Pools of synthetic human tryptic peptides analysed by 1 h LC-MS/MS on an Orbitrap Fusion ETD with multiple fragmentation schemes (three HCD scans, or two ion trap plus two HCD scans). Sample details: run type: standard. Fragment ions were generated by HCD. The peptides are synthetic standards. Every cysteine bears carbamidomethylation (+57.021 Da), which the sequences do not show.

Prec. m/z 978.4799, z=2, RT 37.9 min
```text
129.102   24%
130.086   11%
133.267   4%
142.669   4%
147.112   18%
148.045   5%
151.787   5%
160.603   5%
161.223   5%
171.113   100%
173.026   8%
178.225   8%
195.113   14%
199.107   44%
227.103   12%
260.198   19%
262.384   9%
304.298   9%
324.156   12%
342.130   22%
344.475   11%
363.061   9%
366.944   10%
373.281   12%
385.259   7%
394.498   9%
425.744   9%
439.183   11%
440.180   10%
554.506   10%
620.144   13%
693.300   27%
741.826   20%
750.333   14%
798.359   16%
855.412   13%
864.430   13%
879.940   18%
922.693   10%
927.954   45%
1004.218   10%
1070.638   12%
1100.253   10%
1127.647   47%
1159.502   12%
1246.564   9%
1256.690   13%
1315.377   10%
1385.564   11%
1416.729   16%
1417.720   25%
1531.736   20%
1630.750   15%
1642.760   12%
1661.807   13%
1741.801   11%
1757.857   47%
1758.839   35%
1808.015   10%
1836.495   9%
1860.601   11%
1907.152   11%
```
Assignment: TPPEDCEGPFRPAEILK
Confidence in the match: 0.99
Other contenders: none in contention
Modified residues: only the fixed ones
Elemental formula: C86H134N22O28S
Monoisotopic mass: 1954.9459 Da
Mass error: -0.3 ppm
Intensity explained: 52%
Order taken from the database: P3-E4, P9-E14
Fragment ions:
* 129.102 = y1-H2O
* 130.086 = y1-NH3
* 147.112 = y1
* 171.113 = a2
* 195.113 = internal-PP
* 199.107 = b2
* 227.103 = internal-PE
* 260.198 = y2
* 324.156 = internal-PPE
* 342.130 = internal-PED
* 373.281 = y3
* 439.183 = internal-PPED
* 927.954 = y16^2
* 1070.638 = y9
* 1127.647 = y10
* 1256.690 = y11
* 1416.729 = y12
* 1531.736 = y13
* 1642.760 = y14-H2O
* 1757.857 = y15